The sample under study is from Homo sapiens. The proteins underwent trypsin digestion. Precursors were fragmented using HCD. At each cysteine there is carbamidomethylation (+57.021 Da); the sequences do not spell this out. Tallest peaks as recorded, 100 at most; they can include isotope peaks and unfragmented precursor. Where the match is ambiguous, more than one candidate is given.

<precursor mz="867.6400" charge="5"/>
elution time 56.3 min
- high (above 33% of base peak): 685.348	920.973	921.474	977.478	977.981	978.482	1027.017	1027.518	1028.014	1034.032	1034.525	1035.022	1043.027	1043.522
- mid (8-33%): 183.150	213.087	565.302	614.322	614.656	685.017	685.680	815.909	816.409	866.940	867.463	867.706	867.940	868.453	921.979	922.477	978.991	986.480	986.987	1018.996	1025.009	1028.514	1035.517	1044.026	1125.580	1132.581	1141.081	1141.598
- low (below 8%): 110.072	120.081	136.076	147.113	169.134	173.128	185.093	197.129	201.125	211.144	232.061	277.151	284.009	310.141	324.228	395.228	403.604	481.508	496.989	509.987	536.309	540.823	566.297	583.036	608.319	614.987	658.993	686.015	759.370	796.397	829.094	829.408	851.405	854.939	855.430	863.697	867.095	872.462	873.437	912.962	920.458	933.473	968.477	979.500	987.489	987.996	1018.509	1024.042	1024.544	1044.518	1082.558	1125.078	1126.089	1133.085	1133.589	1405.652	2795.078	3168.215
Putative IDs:
1. EPILNIHDLTQIHSDMNLPVPDPILLTNSHDGLDGPTYK via the M+1 peak [0.55]
2. EPILN[Deamidated]IHDLTQIHSDMNLPVPDPILLTNSHDGLDGPTYK [0.05]
A deamidated peptide is hard to tell from a heavier isotope of the unmodified one.
Measured neutral mass: 4333.164 Da (M+1 peak)
Fragment annotation for the leading candidate:
y19 2+ M+1	1027.52
y19 2+	1027.02
y17 2+ M+1	921.47
y17 2+	920.97
y19 2+ M+2	1028.01
b17-H2O 2+	977.48
b18-H2O 2+	1034.03
b17-H2O 2+ M+1	977.98
b17-H2O 2+ M+2	978.48
b18 2+	1043.03
b18 2+ M+1	1043.52
y19 3+ M+1	685.35
y17 3+ M+1	614.66
b17 2+	986.48
y19 3+	685.02
b18 2+ M+2	1044.03
y5	565.30
y17 3+	614.32
y15 2+ M+1	816.41
y15 2+	815.91
y19 2+ M+3	1028.51
b17-H2O 2+ M+3	978.99
PD internal	213.09
y19 3+ M+2	685.68
y17 2+ M+3	922.48
b17 2+ M+1	986.99
y17 2+ M+2	921.98
b20-NH3 2+	1132.58
b20 2+	1141.08
y21 2+ M+1	1125.58
PI-CO internal	183.15
y21 2+	1125.08
b20-NH3 2+ M+1	1133.09
PV-CO internal	169.13
immonium Y	136.08
b15-H2O 2+	854.94
y19-NH3 2+	1018.51
y14 2+	759.37
b17 2+ M+2	987.49
b15-NH3 2+	855.43
PI internal	211.14
b19-H2O 2+	1082.56
y17 3+ M+2	614.99
y21 2+ M+2	1126.09
b20-NH3 2+ M+2	1133.59
PDPIL internal	536.31
b16-H2O 2+	920.46
y16 2+	872.46
PV internal	197.13
y19 3+ M+3	686.02
b17 2+ M+3	988.00
PIL internal	324.23
PD-CO internal	185.09
immonium H	110.07
y1	147.11
PDP internal	310.14